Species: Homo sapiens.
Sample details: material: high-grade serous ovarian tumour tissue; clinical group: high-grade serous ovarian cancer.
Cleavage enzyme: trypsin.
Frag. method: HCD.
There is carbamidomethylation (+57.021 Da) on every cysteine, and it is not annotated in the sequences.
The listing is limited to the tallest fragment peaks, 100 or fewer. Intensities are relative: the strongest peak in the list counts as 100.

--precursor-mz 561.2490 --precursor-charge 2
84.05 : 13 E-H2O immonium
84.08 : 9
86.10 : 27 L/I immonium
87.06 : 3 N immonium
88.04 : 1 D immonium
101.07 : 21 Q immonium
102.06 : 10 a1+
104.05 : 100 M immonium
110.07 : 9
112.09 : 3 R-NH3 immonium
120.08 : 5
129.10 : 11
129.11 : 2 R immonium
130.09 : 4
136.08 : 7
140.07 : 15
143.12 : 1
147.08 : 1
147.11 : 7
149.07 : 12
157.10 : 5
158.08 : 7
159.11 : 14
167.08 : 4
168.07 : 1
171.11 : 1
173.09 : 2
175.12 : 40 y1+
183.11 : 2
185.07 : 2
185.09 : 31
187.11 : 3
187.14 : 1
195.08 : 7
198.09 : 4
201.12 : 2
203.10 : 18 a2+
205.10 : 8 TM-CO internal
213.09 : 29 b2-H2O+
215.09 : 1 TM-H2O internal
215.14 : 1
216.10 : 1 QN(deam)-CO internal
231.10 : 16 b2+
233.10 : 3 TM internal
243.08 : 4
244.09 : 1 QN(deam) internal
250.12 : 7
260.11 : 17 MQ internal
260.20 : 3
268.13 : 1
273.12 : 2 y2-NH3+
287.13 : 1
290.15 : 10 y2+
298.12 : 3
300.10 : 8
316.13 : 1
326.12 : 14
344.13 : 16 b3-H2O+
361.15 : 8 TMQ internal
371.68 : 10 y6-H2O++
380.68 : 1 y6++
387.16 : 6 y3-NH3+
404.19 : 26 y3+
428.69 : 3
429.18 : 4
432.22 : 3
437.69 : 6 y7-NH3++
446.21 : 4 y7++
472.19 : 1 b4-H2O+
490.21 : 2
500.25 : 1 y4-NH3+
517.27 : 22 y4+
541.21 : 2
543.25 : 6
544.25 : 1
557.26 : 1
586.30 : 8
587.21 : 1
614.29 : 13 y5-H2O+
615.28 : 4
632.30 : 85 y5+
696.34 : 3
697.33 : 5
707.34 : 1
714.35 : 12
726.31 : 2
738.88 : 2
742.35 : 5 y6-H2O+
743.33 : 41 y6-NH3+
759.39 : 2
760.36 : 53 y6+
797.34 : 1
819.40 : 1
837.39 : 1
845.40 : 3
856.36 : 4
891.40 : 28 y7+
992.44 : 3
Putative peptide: ETMQN(deam)LNDR [0.99]
Calculated monoisotopic mass: 1120.4819 Da
Mass error: +1.4 ppm
Species: Homo sapiens